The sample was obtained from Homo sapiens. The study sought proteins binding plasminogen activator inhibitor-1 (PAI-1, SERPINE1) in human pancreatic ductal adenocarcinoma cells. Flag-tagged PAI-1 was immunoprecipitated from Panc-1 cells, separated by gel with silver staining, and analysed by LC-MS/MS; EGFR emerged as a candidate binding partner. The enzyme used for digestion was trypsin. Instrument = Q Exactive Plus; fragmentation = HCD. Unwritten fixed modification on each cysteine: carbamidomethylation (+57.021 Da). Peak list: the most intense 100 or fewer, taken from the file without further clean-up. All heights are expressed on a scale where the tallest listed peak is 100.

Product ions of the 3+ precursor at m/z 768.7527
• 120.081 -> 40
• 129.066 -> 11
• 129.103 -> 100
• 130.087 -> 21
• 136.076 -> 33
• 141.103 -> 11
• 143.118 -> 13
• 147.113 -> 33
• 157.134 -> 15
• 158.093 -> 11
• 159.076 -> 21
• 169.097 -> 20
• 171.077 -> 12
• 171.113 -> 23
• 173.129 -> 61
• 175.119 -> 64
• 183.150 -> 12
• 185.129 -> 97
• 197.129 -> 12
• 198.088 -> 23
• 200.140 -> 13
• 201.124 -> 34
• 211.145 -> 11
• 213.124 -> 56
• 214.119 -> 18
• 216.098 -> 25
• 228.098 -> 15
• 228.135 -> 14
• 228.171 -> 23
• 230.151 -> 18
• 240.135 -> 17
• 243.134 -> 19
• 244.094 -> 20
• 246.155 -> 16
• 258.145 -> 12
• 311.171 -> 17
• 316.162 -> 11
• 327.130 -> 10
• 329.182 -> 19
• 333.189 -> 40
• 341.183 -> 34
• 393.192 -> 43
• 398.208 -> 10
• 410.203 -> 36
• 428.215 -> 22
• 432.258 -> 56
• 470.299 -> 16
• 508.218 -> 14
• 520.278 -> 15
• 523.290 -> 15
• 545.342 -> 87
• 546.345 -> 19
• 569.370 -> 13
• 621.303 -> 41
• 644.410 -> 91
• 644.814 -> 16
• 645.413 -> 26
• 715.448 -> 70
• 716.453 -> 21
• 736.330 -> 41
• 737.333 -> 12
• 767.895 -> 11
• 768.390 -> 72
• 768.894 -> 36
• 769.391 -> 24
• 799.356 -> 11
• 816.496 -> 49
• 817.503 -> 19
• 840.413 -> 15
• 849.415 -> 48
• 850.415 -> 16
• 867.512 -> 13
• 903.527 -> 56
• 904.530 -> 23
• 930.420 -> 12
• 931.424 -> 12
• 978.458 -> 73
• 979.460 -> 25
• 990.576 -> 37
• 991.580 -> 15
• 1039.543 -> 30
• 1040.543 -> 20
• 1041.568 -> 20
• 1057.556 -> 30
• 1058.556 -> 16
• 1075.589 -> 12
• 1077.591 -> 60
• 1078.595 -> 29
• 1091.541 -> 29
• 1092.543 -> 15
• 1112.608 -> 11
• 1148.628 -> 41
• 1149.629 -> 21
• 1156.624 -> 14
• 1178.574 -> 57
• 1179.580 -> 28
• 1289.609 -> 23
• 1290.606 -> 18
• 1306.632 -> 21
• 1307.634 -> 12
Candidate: VKIEVNESGTVASSSTAVIVSAR [confident, 98%]
Formula: C97H170N28O36; Calculated monoisotopic mass: 2303.2333 Da; Mass error: +1.3 ppm; Bond coverage: 15 of 22; From protein: Plasminogen activator inhibitor 1 (SERPINE1, P05121); Stretches of unproven order: V1-K2, I3-E4, N6-T10
Ion assignments: y1-17 (158.093), y1 (175.119), b2-17 (211.145), b2 (228.171), int(GTV-18) (240.135), y2 (246.155), int(GTV) (258.145), y3-17 (316.162), int(GTVA) (329.182), y3 (333.189), y4 (432.258), b4 (470.299), b10-18(2+) (520.278), y5 (545.342), y5 isotope (546.345), b5 (569.370), y6 (644.410), y6 isotope (645.413), y7 (715.448), y7 isotope (716.453), y8 (816.496), y8 isotope (817.503), y9 (903.527), y9 isotope (904.530), b10-18 (1039.543), b10-18 isotope (1040.543), b10 (1057.556), b10 isotope (1058.556), y11 (1077.591), y11 isotope (1078.595), y12 (1148.628), y12 isotope (1149.629), b11 (1156.624)